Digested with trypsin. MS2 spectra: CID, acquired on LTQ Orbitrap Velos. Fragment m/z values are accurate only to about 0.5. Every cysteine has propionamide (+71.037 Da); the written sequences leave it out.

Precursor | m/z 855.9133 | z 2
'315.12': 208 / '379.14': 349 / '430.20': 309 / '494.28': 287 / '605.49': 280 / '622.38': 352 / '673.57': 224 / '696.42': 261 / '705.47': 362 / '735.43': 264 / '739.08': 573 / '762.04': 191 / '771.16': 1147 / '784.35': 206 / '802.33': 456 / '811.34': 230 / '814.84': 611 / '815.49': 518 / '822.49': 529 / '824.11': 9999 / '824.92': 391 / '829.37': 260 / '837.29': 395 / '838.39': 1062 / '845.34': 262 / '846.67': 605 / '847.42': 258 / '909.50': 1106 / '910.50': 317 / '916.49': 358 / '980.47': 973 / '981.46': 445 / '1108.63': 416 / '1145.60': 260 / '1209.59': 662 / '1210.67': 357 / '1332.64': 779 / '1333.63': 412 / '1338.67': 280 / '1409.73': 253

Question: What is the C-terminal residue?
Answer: R, arginine.

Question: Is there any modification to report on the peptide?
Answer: Yes: oxidation on M14.

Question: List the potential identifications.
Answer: AVMAETQASSLKDM[Oxidation]GR
ID confidence: confident

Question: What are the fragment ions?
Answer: 379.14 y3, 494.28 y4, 622.38 y5, 735.43 y6, 822.49 y7, 909.50 y8, 980.47 y9, 1108.63 y10, 1209.59 y11, 605.49 y11^2+, 1338.67 y12, 1409.73 y13, 705.47 y13^2+, 771.16 y14^2+, 802.33 b8, 1332.64 b13, 784.35 b8-H2O, 910.50 y8 isotope, 981.46 y9 isotope, 1210.67 y11 isotope, 1333.63 b13 isotope

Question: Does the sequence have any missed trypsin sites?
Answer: Number missed: 1, directly after K12.

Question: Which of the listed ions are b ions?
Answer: b8 and b13.

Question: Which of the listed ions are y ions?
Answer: y3, y4, y5, y6, y7, y8, y9, y10, y11, y12, y13 and y14.

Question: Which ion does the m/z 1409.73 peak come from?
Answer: The peak at m/z 1409.73 is y13: the last 13 residues (AETQASSLKDMGR), charge 1+.